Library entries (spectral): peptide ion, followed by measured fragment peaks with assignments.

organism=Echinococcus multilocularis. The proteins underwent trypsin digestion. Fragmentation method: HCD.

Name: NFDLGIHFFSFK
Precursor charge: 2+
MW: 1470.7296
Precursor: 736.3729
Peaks
104.053=81
110.072=317 immonium H
120.081=1000 immonium F
129.103=338 y1-H2O
130.065=169
130.087=219 y1-NH3
136.076=233
147.113=280 y1
157.134=96
159.091=72
169.134=52
172.075=54
173.129=61
175.087=124
175.119=141
185.129=109
197.129=56
199.180=49
201.124=144 int. DL-CO
215.139=53
217.098=221
217.135=77
229.118=77 int. DL
234.124=753 a2
245.093=206 b2-NH3
262.119=495 b2
268.166=64
285.133=132 int. HF
294.181=134 y2
298.176=47
302.634=71
308.171=125 int. GIH
318.109=55
343.091=66
360.118=91 b3-NH3
377.145=320 b3
381.214=162 y3
406.710=80 y6++
414.192=91
432.202=62 int. HFF
455.241=91 int. GIHF
491.760=49 y8++
501.221=61
528.282=219 y4
536.284=89
548.309=70
602.307=76
655.353=49
666.298=59
671.322=56
675.350=262 y5
683.348=76
689.337=50
782.422=62
794.394=47 y6-H2O
797.392=53 b7
812.408=338 y6
830.416=54
917.475=58
925.485=70 y7
982.515=280 y8
1046.519=60
1095.604=147 y9
1210.624=182 y10
Estimated confidence: secure, 99%

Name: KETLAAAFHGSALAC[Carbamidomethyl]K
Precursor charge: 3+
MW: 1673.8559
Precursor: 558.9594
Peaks
120.081=396 immonium F
129.102=1000 y1-H2O
130.087=182 y1-NH3
133.043=83 immonium C(cam)
136.076=103
147.113=238 y1
175.119=107
187.108=51
187.144=84
197.128=35
197.165=74
201.123=56
213.087=48
215.103=45
215.139=77
215.959=99
215.985=141
221.093=37
226.119=62
240.134=97 b2-H2O
246.156=42
258.146=40 b2
262.140=71
274.122=48
286.176=42 int. TLA
302.658=129
307.144=170 y2
326.173=39
373.188=41
375.220=57
378.180=71 y3
389.148=58
422.210=76 y8++
486.259=40
502.234=86
504.267=41
530.228=36
587.277=134
592.807=66 b12++
602.297=34 y12++
603.338=36
615.320=48
649.343=36 y6
678.329=39
685.385=43 b7
688.328=100
689.317=40 y7-NH3
691.359=48
706.352=180 y7
743.409=59
761.394=78
763.362=118
790.427=35
801.407=36
825.392=44 y8-H2O
826.420=46
843.416=105 y8
874.470=53
876.454=229
989.530=130
990.507=81
1061.511=51 y10
1132.559=41 y11
1203.588=35 y12
Estimated confidence: secure, 99%